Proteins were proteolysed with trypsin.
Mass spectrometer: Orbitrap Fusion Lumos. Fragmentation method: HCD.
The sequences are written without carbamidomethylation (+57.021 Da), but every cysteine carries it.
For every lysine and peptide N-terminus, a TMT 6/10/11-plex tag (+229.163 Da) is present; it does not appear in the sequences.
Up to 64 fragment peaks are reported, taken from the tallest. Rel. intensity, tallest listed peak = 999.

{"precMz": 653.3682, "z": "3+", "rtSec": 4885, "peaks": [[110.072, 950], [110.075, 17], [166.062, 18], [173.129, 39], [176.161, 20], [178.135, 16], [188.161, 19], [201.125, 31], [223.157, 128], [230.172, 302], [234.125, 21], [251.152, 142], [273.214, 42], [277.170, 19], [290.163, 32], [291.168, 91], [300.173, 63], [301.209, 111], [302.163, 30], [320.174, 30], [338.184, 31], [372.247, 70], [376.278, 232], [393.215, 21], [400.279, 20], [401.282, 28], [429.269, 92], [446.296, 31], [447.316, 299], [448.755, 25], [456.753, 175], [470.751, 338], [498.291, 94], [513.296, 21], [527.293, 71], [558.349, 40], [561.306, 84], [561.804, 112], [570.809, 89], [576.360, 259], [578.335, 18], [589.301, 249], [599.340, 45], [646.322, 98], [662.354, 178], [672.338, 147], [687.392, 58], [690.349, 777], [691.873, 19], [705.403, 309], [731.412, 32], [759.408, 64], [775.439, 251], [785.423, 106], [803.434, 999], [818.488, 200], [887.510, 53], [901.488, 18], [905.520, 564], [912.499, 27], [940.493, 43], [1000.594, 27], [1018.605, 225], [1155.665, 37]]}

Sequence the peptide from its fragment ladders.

The precursor, m/z 653.3682 with charge state 3+, has neutral mass 1957.083 Da.

For the y series, read from the C-terminus and start from water plus a proton (19.018):
y1 376.278: +357.260 = K(+229.16)
y2 447.316: +71.038 = A
y3 576.360: +129.044 = E
y4 705.403: +129.043 = E
y5 818.488: +113.085 = L/I
y6 905.520: +87.032 = S
y7 1018.605: +113.085 = L/I
y8 1155.665: +137.060 = H
Final y -> MH+: 802.43 = residues left unassigned

b series, read from the N-terminus, beginning at a proton (1.007):
b1 301.209: +300.202 = A with the terminal +229.16
b2 372.247: +71.038 = A
b3 429.269: +57.022 = G
b4 589.301: +160.032 = C(+57.02)
b5 690.349: +101.048 = T
b6 803.434: +113.085 = L/I
b7 940.493: +137.059 = H

Matched to AAGCTLHLSLEEAK, 1957.071 Da calc. Note that the steps do not separate L from I.

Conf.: 0.99
Ion assignments: 110.072 H immonium; 173.129 internal LS-CO; 201.125 internal LS; 223.157 internal LH-CO; 230.172 tag ion; 251.152 internal LH; 273.214 a1+; 301.209 b1+; 320.174 internal HLS-H2O; 338.184 internal HLS; 372.247 b2+; 376.278 y1+; 429.269 b3+; 447.316 y2+; 470.751 b7++; 527.293 b8++; 558.349 y3-H2O+; 561.306 a4+; 561.804 b9-H2O++; 570.809 b9++; 576.360 y3+; 578.335 y8++; 589.301 b4+; 662.354 a5+; 672.338 b5-H2O+; 687.392 y4-H2O+; 690.349 b5+; 691.873 b11++; 705.403 y4+; 775.439 a6+; 785.423 b6-H2O+; 803.434 b6+; 818.488 y5+; 887.510 y6-H2O+; 905.520 y6+; 912.499 a7+; 940.493 b7+; 1000.594 y7-H2O+; 1018.605 y7+; 1155.665 y8+